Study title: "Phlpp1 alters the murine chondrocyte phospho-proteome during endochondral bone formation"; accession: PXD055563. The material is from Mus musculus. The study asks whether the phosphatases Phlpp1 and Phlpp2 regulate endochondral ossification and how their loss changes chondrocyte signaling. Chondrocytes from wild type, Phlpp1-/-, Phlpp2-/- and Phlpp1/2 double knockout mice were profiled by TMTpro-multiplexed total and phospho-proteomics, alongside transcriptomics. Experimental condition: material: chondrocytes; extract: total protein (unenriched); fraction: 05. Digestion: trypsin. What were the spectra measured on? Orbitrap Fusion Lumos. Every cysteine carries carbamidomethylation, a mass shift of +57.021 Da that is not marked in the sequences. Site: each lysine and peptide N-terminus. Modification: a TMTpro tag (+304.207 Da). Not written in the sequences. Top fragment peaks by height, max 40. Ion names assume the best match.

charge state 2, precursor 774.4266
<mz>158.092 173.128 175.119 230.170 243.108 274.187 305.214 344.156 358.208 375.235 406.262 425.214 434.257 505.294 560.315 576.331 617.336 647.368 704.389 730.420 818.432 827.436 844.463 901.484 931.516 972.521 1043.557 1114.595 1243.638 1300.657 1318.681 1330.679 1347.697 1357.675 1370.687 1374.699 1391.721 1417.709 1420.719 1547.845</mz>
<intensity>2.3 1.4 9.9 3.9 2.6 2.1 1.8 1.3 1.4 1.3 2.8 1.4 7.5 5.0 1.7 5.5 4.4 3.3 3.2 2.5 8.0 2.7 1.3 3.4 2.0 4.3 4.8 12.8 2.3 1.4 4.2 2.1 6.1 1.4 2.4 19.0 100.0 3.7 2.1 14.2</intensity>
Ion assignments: precursor (1547.845), y12 (1114.595), y1 (175.119), b6 (818.432), b1 (434.257), b3 (576.331), b2 (505.294), y11 (1043.557), y6 (617.336), y10 (972.521), y9 (901.484), b4 (647.368), b5 (704.389), a1 (406.262), y8-NH3 (827.436), int AGN (243.108), y7 (730.420), y1-NH3 (158.092), y2 (274.187), b7 (931.516), tag ion (305.214), y5 (560.315), y3-NH3 (358.208), int GGQT (344.156), y8 (844.463), y3 (375.235)
Best match: EAAAGNIGGQTVR
Match confidence: very strong
Alternatives: none
Elemental formula: C58[13C]7H111N19[15N]2O22; Calculated mass: 1546.8388 Da; Error: -0.1 ppm; Explained intensity: 43%; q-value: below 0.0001; Organism: Mus musculus; Measured neutral mass: 1546.839 Da; Order not shown by the fragments: G9-Q10